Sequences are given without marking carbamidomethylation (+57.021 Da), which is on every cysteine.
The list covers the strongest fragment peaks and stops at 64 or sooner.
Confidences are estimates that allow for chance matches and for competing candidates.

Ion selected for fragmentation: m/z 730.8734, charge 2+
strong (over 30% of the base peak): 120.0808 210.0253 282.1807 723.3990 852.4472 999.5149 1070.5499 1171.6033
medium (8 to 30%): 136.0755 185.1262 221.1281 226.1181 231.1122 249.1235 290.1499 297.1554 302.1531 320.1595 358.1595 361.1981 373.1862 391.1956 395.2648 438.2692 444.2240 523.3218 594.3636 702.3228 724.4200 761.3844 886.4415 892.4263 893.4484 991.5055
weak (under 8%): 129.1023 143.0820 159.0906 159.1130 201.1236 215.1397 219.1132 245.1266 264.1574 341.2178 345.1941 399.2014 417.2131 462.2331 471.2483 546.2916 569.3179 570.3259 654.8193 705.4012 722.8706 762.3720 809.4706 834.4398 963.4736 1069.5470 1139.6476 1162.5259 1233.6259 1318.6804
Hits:
- AAFTAFEEAQLPR[Label:13C(6)15N(4)] | secure, 99%
Elemental formula: C60[13C]6H99N13[15N]4O20 | Calculated mass: 1459.7335 Da | Mass error: -0.9 ppm | Bond coverage: 11 of 12 | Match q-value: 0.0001 | Measured neutral mass: 1459.732 Da | Order not fixed by the main ion series: none
Ion assignments: y1 at 185.13; y2 at 282.18; y3 at 395.26; y4 at 523.32; y5 at 594.36; y6 at 723.40; y7 at 852.45; y8 at 999.51; y9 at 1070.55; y10 at 1171.60; y11 at 1318.68; b2 at 143.08; b3 at 290.15; b4 at 391.20; b5 at 462.23; y6-H2O at 705.40; y7-H2O at 834.44; b4-H2O at 373.19; b5-H2O at 444.22; b11-NH3 at 1162.53; int AF at 219.11; int FT-CO at 221.13; int FT-H2O at 231.11; int FT at 249.12; int AFT-H2O at 302.15; int AFT at 320.16; Imm-F at 120.08

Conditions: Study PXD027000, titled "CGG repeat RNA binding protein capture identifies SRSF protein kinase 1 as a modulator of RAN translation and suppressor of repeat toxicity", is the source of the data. This sample is of Homo sapiens origin. Sample details: strain: HEK293T; material: cells; extract: FLAG pull-down of PP7-tagged RNA. Cleavage enzyme: trypsin. Acquired on Orbitrap Fusion with HCD.